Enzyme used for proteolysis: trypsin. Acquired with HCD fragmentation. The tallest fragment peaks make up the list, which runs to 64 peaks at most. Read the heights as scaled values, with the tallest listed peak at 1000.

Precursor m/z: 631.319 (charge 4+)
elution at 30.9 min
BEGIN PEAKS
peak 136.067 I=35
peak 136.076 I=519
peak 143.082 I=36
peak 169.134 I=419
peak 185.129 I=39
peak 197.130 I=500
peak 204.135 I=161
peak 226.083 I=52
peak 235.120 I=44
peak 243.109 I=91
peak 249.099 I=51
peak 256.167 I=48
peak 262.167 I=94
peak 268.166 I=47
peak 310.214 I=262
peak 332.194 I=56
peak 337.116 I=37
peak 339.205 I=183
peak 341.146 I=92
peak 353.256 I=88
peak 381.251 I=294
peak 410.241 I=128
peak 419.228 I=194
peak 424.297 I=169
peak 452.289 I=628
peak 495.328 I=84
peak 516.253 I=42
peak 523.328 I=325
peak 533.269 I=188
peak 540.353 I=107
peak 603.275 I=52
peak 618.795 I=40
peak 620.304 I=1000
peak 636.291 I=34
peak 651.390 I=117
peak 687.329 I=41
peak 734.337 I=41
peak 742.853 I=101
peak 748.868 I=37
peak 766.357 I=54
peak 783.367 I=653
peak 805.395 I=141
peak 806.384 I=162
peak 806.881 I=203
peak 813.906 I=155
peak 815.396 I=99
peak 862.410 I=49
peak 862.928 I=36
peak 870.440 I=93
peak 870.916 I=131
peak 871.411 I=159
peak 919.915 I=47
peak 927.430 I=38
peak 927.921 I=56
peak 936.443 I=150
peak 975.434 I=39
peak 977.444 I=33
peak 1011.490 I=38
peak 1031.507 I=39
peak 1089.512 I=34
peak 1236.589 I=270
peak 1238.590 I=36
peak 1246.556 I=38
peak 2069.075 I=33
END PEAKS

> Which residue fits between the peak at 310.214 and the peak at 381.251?
A difference of 71.037 is observed; it matches alanine (A), residue mass 71.037.

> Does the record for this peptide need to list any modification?
No.

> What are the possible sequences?
PVIAAAQNQQQHPENIYSNSQGK
Probability: 99%
Competing matches: nothing close

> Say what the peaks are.
204.14	y2 +GK
332.19	y3 +Q
419.23	y4 +S
533.27	y5 +N
620.30	y6 +S
783.37	y7 +Y
1236.59	y11
618.80	y11^2
687.33	y12^2 +H
815.40	y14^2 +QQ
936.44	y16^2 +NQ
197.13	b2 +PV
310.21	b3 +I
381.25	b4 +A
452.29	b5 +A
523.33	b6 +A
651.39	b7 +Q
813.91	b15^2
870.44	b16^2 +I
603.28	y6-NH3
742.85	y13-NH3^2
806.38	y14-H2O^2
806.88	y14-NH3^2
927.43	y16-H2O^2
927.92	y16-NH3^2
805.40	b15-NH3^2
169.13	a2
353.26	a4
424.30	a5
495.33	a6
143.08	AA internal
185.13	IA internal
235.12	HP internal
243.11	QN internal
256.17	IAA internal
341.15	PEN internal
136.08	imm. Y

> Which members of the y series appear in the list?
y2, y3, y4, y5, y6, y7, y11, y12, y14 and y16.

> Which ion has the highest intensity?
The peak at m/z 620.304 is assigned to y6, which represents the last 6 residues (SNSQGK), charge 1+.

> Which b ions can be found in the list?
b2, b3, b4, b5, b6, b7, b15 and b16.

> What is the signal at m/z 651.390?
The peak at m/z 651.390 is the ion b7, which here means the first 7 residues (PVIAAAQ), charge 1+.